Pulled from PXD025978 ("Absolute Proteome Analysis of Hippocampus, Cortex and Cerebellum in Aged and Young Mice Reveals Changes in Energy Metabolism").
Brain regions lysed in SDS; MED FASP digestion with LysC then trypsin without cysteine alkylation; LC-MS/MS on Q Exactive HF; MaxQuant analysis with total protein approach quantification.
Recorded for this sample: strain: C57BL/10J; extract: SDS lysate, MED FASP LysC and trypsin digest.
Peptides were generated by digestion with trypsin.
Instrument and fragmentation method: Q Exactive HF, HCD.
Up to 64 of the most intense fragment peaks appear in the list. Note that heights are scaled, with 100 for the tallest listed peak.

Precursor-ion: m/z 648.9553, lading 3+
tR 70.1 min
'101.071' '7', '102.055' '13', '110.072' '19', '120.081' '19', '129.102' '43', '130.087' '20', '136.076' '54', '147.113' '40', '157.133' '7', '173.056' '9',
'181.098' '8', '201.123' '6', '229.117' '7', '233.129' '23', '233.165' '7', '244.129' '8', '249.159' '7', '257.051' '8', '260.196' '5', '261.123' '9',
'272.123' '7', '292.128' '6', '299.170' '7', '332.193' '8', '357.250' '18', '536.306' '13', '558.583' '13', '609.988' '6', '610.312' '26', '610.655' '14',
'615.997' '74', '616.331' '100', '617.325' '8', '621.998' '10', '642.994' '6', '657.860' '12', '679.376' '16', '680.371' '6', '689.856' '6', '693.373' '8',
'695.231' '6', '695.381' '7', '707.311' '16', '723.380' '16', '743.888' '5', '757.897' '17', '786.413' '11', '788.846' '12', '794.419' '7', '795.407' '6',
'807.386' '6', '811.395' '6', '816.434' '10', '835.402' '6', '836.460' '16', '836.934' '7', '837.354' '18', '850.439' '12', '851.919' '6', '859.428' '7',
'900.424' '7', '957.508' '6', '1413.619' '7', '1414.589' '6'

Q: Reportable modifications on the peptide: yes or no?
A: No modification to report.

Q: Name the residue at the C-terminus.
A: Lysine [K].

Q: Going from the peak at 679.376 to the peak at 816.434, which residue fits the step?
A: They sit 137.058 apart, and that matches histidine (H) (residue mass 137.059).

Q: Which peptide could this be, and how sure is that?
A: DGVPYCESDYHSQFGIK
Probability: 0.99

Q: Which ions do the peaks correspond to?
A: 101.071 = imm Q, 102.055 = imm E, 110.072 = imm H, 120.081 = imm F, 129.102 = y1-H2O, 130.087 = y1-NH3, 136.076 = imm Y, 147.113 = y1, 173.056 = b2, 244.129 = a3, 260.196 = y2, 272.123 = b3, 558.583 = y14+++, 679.376 = y6, 695.231 = PYCESD internal, 707.311 = y12++, 788.846 = y13++, 816.434 = y7, 837.354 = y14++, 1413.619 = y12